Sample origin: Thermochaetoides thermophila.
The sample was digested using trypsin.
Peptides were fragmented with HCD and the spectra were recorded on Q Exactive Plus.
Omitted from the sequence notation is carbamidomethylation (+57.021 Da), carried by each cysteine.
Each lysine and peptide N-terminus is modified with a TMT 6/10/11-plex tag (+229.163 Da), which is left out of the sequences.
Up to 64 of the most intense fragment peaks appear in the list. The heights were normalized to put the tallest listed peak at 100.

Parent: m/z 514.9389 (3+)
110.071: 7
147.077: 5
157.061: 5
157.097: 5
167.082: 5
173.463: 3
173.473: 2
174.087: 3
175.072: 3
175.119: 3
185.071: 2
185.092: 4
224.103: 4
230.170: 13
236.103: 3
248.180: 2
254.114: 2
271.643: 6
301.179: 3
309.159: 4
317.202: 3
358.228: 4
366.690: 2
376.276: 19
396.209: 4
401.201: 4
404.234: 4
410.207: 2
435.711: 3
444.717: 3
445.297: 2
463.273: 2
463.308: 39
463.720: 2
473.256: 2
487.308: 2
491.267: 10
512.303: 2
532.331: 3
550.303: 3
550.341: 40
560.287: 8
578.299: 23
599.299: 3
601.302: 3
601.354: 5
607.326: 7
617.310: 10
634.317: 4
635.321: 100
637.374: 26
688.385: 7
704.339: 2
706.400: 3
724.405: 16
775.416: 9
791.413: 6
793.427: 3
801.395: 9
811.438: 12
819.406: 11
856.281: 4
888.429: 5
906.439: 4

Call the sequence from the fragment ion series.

From precursor m/z 514.9389 and charge 3+, the neutral mass comes to 1541.795 Da.

Stepping through the y ions from the C-terminus, beginning from water plus a proton (19.018):
y1 376.276: +357.258 = K(+229.16)
y2 463.308: +87.032 = S
y3 550.341: +87.033 = S
y4 637.374: +87.033 = S
y5 724.405: +87.031 = S
y6 811.438: +87.033 = S
Last y ion to MH+: 731.36 = an open gap

For the b series, read from the N-terminus and start from a proton (1.007):
b1 317.202: +316.195 = S with the terminal +229.16
b2 404.234: +87.032 = S
b3 491.267: +87.033 = S
b4 578.299: +87.032 = S
b5 635.321: +57.022 = G
b7 819.406: +184.085 = perhaps P + S (order unknown)
b8 906.439: +87.033 = S

The complement of y 811.438 lies 97.05 from b 635.321: P

The peptide that matches is SSSSGPSSSSSK, with a calculated mass of 1541.794 Da.

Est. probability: 99%
Identified fragments: y1 +K (376.276), y2 +S (463.308), y3 +S (550.341), y4 +S (637.374), y5 +S (724.405), y6 +S (811.438), b1 +S (317.202), b2 +S (404.234), b3 +S (491.267), b4 +S (578.299), b5 +G (635.321), b7 +PS (819.406), b8 +S (906.439), y2-H2O (445.297), y3-H2O (532.331), y5-H2O (706.400), y6-H2O (793.427), b3-H2O (473.256), b4-H2O (560.287), b5-H2O (617.310), b7-H2O (801.395), b8-H2O (888.429), a3 (463.273), a4 (550.303), a5 (607.326), a7 (791.413), internal SS-CO (147.077), internal SS-H2O (157.061), internal PS-CO (157.097), internal PS-H2O (167.082), internal SS (175.072), internal PS (185.092), tag ion (230.170)